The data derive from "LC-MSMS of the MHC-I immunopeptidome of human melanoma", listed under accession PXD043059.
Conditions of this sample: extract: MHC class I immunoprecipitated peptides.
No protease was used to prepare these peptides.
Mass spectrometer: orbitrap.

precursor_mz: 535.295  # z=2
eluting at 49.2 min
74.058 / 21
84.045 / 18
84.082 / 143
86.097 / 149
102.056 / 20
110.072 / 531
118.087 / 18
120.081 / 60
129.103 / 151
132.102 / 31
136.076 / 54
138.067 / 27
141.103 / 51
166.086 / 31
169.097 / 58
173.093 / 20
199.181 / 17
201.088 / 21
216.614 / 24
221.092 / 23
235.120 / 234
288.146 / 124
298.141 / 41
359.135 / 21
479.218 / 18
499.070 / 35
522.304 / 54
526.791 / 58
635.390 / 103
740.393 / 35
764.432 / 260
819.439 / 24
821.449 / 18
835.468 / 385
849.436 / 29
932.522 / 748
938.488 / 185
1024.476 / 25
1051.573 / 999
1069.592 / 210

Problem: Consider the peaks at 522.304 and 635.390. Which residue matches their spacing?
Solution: The spacing of 113.086 matches leucine or isoleucine (L/I), whose residue mass is 113.084.

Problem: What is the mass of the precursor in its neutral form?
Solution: 1068.575 Da, obtained as 2 × (m/z − 1.00728).

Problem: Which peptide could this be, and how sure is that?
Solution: HPAELYRAL
Match confidence: high, 99%

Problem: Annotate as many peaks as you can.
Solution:
ion	m/z
y8	932.522
immonium H	110.072
y7	835.468
y6	764.432
b2	235.120
b8	938.488
immonium L/I	86.097
b3-H2O	288.146
y5	635.390
int PA	169.097
immonium Y	136.076
y4	522.304
int PA-CO	141.103
int PAE	298.141
y1	132.102
b7-H2O	849.436
int AE	201.088
int AE-CO	173.093
immonium E	102.056
immonium E-H2O	84.045

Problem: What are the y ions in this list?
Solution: y1, y4, y5, y6, y7 and y8.